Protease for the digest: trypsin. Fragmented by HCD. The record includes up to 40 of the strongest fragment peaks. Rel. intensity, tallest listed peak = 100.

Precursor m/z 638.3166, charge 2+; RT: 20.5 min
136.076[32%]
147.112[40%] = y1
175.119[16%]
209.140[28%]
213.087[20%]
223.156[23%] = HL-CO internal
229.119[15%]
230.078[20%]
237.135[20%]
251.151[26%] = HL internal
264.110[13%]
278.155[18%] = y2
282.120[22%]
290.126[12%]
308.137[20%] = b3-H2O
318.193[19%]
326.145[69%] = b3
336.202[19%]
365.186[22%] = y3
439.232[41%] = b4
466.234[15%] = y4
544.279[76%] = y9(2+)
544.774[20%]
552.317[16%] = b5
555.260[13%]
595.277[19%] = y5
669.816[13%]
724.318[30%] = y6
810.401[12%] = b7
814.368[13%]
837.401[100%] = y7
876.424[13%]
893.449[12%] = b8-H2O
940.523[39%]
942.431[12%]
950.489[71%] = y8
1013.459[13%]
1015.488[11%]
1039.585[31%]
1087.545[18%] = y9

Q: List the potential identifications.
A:
1. STHLLEETSMK, 0.99